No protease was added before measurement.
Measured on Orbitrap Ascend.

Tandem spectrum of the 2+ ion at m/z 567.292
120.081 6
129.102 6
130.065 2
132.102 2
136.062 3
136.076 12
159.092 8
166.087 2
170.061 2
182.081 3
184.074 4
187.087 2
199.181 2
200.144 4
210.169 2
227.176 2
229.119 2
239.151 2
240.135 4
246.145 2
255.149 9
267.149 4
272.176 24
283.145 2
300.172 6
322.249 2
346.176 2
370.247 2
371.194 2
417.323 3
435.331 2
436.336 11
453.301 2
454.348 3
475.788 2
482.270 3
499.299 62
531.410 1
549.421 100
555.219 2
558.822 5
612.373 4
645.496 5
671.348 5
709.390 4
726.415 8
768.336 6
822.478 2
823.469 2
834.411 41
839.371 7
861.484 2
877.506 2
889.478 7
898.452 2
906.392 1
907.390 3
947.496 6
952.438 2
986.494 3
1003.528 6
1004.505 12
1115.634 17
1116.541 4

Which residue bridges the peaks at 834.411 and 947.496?
The step is 113.085; leucine or isoleucine (L/I) has residue mass 113.084 and matches it.

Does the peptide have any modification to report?
Negative.

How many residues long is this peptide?
Its length is 9 residues.

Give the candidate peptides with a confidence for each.
WLYGDPRQV
Estimated confidence: 99%

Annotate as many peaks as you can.
136.076 (immonium Y); 159.092 (immonium W); 229.119 (y2-NH3); 246.145 (y2); 272.176 (a2); 300.172 (b2); 482.270 (y4-NH3); 499.299 (y4); 671.348 (y6); 834.411 (y7); 947.496 (y8)
Apparently also in the isolation window: KLQELNYNL (2+, m/z 567.81): 132.102 (y1); 370.247 (b3); 612.373 (b5); 726.415 (b6); 889.478 (b7); 1003.528 (b8)